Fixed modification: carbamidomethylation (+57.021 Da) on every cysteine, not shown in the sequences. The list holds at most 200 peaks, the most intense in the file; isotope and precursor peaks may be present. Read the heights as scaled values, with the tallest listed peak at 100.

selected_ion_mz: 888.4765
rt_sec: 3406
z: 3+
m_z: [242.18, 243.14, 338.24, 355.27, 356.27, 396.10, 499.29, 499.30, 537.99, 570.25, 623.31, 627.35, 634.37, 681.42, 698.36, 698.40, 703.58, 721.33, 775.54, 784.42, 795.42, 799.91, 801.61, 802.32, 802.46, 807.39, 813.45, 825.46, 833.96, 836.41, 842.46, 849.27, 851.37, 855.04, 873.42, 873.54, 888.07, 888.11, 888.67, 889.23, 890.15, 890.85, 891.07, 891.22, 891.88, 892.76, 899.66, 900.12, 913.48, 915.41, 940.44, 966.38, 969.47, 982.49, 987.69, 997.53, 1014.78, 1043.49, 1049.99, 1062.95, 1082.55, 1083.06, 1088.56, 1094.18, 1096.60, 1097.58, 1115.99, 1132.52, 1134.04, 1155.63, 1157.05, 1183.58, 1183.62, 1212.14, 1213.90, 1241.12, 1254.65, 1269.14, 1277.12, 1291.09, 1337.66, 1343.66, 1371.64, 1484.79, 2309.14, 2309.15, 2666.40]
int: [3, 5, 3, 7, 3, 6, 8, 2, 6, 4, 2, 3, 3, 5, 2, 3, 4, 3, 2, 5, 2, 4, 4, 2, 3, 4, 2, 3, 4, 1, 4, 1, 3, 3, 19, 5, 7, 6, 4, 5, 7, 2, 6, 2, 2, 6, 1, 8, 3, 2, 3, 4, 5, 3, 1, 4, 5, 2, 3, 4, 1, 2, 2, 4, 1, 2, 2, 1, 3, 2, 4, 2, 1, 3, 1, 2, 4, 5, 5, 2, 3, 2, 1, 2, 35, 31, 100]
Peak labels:
y4+ 499.30
y5+ +Q 627.35
y6+ +A 698.40
y9+ +NAN 997.53
y10+ +V 1096.60
y11+ +S 1183.62
y12+ +A 1254.65
y19++ 1049.99
y21+ +PI 2309.14
b2+ +KL 242.18
b3+ +I 355.27
b14++ 784.42
b15++ +V 833.96
b20++ 1083.06
y7-NH3+ 795.42
b3-NH3+ 338.24
Match: KLIPIYDSNLHDASVNANAQPNIR
Assignment confidence: 0.90
Not ruled out: none in contention
Precursor error: +9.4 ppm
Bonds covered: 10 of 23
Species: Flavobacterium johnsoniae
Observed mass: 2662.408 Da
Residues the ladder does not order: K1-L2, P4-I5, Y6-D12, N16-N18, P21-R24

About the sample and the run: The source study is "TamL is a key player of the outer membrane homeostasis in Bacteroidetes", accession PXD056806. Material from Flavobacterium johnsoniae was analysed. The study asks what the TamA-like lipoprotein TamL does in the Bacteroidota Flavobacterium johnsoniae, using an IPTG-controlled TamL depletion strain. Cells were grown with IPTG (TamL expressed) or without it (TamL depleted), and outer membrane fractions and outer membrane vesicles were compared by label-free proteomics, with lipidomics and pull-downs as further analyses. The sample: medium: CYE medium. The peptides come from proteins digested with trypsin. Spectrometer: timsTOF Pro.